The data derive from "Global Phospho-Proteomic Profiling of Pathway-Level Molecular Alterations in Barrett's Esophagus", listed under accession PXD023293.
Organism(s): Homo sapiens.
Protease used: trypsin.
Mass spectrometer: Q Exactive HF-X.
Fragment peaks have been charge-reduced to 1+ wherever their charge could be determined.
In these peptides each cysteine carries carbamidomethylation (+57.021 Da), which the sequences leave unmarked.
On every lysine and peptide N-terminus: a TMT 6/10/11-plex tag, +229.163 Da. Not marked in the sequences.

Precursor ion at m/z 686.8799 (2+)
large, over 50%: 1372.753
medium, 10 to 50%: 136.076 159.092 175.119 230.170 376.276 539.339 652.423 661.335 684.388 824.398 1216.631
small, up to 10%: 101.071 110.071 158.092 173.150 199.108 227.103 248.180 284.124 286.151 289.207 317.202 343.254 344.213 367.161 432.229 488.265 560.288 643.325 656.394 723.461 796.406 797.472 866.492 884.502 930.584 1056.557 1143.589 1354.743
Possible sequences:
1. SGGGPVLSWQR 0.99
PTMs: only the fixed ones
Formula: C58[13C]4H98N17[15N]O17
Monoisotopic mass: 1371.7462 Da
Precursor mass error: -0.7 ppm
Backbone bonds with an ion: 6 of 10
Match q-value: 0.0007
Protein: Protein mono-ADP-ribosyltransferase PARP10 (PARP10, Q53GL7)
Position in protein: 37-47
Matched peaks: 175.119 [y1], 1056.557 [y10], 317.202 [b1], 488.265 [b4], 684.388 [b6], 797.472 [b7], 884.502 [b8], 158.092 [y1-NH3], 286.151 [y2-NH3], 866.492 [b8-H2O], 289.207 [a1], 656.394 [a6], 1372.753 [precursor], 101.071 [Q immonium], 159.092 [W immonium], 230.170 [whole tag]